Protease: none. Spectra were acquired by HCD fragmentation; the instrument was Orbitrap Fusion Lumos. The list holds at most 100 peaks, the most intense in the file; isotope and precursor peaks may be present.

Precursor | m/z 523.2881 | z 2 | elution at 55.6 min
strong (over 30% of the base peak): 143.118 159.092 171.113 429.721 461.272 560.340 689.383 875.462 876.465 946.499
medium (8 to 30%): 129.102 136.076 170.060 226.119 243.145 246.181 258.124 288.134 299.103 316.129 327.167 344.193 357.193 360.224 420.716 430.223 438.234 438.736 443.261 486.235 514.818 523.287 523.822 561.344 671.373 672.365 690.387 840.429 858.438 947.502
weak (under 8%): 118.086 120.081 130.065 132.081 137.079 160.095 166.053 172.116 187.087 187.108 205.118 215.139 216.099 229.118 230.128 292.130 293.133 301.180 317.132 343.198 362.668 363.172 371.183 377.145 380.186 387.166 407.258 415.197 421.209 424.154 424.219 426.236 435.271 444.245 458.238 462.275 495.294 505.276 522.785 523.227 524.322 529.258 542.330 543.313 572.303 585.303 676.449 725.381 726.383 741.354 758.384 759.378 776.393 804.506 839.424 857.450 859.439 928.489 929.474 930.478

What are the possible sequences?
1) VAWEVTNKV [99%]

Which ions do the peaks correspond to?
- 118.086: y1
- 143.118: a2
- 159.092: Imm-W
- 160.095: Imm-W iso1
- 171.113: b2
- 172.116: b2 iso1
- 216.099: int TN
- 229.118: int EV
- 230.128: int AW-CO
- 243.145: int NK
- 246.181: y2
- 258.124: int AW
- 288.134: int WE-CO
- 316.129: int WE
- 317.132: int WE iso1
- 343.198: y3-NH3
- 344.193: int TNK
- 357.193: b3
- 360.224: y3
- 387.166: int AWE
- 415.197: int WEV
- 429.721: y7-NH3^2+
- 430.223: y7-NH3^2+ iso1
- 438.234: y7^2+
- 438.736: y7^2+ iso1
- 443.261: y4-H2O
- 444.245: y4-NH3
- 458.238: a4
- 461.272: y4
- 462.275: y4 iso1
- 486.235: b4
- 523.287: precursor^2+
- 542.330: y5-H2O
- 543.313: y5-NH3
- 560.340: y5
- 561.344: y5 iso1
- 585.303: b5
- 671.373: y6-H2O
- 689.383: y6
- 690.387: y6 iso1
- 857.450: y7-H2O
- 858.438: y7-NH3
- 859.439: y7-NH3 iso1
- 875.462: y7
- 876.465: y7 iso1
- 928.489: b8
- 929.474: y8-NH3
- 930.478: y8-NH3 iso1
- 946.499: y8
- 947.502: y8 iso1

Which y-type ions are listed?
y1, y2, y3, y4, y5, y6, y7 and y8.